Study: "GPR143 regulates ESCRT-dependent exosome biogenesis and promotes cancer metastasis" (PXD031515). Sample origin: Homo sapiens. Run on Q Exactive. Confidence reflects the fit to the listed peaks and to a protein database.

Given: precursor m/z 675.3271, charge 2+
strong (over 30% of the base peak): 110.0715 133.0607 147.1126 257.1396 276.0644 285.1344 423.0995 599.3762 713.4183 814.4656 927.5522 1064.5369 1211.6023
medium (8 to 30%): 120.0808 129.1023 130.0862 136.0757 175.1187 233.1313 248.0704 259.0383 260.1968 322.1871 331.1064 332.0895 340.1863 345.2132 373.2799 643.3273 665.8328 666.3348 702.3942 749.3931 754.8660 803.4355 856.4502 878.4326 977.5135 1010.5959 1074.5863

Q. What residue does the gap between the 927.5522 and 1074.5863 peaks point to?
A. Measured gap 147.0341 versus residue mass 147.0354: a match to methionine (M) with oxidation.

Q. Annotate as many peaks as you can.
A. 129.1023 is y1-H2O+, 130.0862 is y1-NH3+, 147.1126 is y1+, 248.0704 is a2+, 260.1968 is y2+, 276.0644 is b2+, 340.1863 is internal PEL, 373.2799 is y3+, 423.0995 is b3+, 599.3762 is y5+, 643.3273 is precursor-CH4SO++, 713.4183 is y6+, 814.4656 is y7+, 927.5522 is y8+, 1010.5959 is y9-CH4SO+, 1074.5863 is y9+

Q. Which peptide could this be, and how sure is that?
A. DC[Carbamidomethyl]M[Oxidation]LTNPELLK (confidence 0.99)

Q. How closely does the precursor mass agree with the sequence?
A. The calculated m/z comes out at 675.3256, for an error of +2.2 ppm.